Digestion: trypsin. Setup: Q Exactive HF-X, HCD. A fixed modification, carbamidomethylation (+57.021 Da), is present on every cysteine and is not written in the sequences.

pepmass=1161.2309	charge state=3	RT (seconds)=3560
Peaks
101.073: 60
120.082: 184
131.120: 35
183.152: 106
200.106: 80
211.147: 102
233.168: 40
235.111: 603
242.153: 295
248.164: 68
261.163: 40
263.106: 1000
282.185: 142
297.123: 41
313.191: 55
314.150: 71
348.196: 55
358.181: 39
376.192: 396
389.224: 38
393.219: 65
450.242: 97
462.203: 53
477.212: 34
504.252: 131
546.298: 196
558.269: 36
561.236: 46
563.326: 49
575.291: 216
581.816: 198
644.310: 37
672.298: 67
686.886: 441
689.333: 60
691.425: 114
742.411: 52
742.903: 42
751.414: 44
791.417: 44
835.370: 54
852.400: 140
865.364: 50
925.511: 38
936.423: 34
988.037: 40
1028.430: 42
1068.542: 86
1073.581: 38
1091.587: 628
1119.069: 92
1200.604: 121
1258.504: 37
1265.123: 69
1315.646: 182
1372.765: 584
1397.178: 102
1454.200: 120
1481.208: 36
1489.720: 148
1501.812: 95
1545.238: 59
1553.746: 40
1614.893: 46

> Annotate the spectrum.
m/z 248.164: y2
m/z 450.242: y3
m/z 563.326: y4
m/z 691.425: y5
m/z 1091.587: y9
m/z 546.298: y9++
m/z 581.816: y10++
m/z 1372.765: y12
m/z 686.886: y12++
m/z 1501.812: y13
m/z 751.414: y13++
m/z 1614.893: y14
m/z 1068.542: y19++
m/z 1119.069: y20++
m/z 1200.604: y21++
m/z 1265.123: y22++
m/z 1315.646: y23++
m/z 1397.178: y24++
m/z 1454.200: y25++
m/z 1489.720: y26++
m/z 1553.746: y27++
m/z 263.106: b2
m/z 376.192: b3
m/z 504.252: b4
m/z 575.291: b5
m/z 689.333: b6
m/z 852.400: b7
m/z 1073.581: y9-H2O
m/z 1481.208: y26-NH3++
m/z 1545.238: y27-NH3++
m/z 358.181: b3-H2O
m/z 835.370: b7-NH3
m/z 936.423: b8-NH3
m/z 235.111: a2
m/z 348.196: a3
m/z 183.152: int(PI-CO)
m/z 200.106: int(QA)
m/z 211.147: int(PI)
m/z 233.168: int(FI-CO)
m/z 242.153: int(IQ)
m/z 261.163: int(FI)
m/z 282.185: int(PIA)
m/z 313.191: int(IQA)
m/z 314.150: int(QAN)
m/z 389.224: int(FIQ)
m/z 477.212: int(QANY)
m/z 101.073: imm(Q)
m/z 120.082: imm(F)

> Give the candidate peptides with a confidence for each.
DFIQANYTEYTGDDSFLEPIAPSTDKLW[+15.9949]TK, 90%

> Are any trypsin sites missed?
1 skipped, after K26.

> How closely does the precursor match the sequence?
Calc. m/z 1161.2156, error +13.2 ppm.

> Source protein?
Formate acetyltransferase (pflB, A0AAW8RFT6, Carnobacterium divergens), residues 20 to 49 (not unique: other genes encoding it, 1).

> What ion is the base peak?
Identity of m/z 263.106: b2 - the first 2 residues (DF), charge 1+.